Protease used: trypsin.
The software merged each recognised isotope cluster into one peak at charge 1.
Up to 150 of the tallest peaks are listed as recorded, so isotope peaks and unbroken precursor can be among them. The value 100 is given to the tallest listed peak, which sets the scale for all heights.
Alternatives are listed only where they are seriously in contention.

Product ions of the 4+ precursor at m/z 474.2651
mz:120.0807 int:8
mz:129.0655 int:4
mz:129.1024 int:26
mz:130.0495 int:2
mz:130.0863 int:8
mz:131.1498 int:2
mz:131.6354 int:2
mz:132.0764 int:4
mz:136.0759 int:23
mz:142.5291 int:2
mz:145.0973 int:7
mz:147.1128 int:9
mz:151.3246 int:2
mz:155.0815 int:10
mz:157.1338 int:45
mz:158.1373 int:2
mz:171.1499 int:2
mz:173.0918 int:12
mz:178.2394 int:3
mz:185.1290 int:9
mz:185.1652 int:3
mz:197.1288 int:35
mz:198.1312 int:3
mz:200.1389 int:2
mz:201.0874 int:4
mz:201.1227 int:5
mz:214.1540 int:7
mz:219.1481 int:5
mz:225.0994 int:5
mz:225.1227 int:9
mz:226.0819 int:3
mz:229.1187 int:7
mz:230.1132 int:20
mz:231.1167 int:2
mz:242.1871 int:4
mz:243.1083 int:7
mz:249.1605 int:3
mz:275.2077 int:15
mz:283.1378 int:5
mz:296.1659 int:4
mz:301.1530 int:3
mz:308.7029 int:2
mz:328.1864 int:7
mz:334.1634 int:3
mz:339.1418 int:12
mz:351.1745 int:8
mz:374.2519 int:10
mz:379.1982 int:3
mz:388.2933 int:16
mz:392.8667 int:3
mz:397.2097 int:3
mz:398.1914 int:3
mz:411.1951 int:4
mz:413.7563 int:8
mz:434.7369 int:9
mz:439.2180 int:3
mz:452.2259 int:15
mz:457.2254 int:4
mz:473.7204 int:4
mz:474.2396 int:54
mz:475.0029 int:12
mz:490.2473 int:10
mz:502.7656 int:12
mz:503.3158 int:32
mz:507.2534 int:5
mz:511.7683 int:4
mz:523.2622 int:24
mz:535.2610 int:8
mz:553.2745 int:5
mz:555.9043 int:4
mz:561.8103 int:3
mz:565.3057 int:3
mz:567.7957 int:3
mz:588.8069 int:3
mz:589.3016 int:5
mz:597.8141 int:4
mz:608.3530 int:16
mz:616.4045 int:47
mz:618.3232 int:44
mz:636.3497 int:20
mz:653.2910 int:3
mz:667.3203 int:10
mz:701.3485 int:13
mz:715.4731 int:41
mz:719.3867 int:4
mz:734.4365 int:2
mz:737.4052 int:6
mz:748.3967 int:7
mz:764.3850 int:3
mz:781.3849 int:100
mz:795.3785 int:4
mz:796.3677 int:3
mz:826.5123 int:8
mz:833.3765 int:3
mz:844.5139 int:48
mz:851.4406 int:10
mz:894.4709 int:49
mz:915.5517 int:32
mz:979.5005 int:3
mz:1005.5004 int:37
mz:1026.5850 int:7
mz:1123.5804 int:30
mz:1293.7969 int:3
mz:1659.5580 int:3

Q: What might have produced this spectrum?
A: ALSHNITNQAEVIDLKK
Reliability: 99%

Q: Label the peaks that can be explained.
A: {"129.10": "y1-H2O", "130.09": "y1-NH3", "147.11": "y1", "157.13": "a2", "158.14": "a2 iso1", "185.13": "b2", "275.21": "y2", "308.70": "y5^2", "328.19": "internal VID", "339.14": "internal SHN", "388.29": "y3", "413.76": "y7-H2O^2", "452.23": "internal LSHN", "490.25": "b9^2", "503.32": "y4", "523.26": "b5", "608.35": "a6", "616.40": "y5", "636.35": "b6", "715.47": "y6", "719.39": "b7-H2O", "737.41": "b7", "826.51": "y7-H2O", "844.51": "y7", "851.44": "b8", "915.55": "y8", "979.50": "b9", "1026.59": "y9-NH3"}

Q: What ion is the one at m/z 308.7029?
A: The ion observed at m/z 308.7029 is y5^2. It represents the last 5 residues (IDLKK), charge 2+.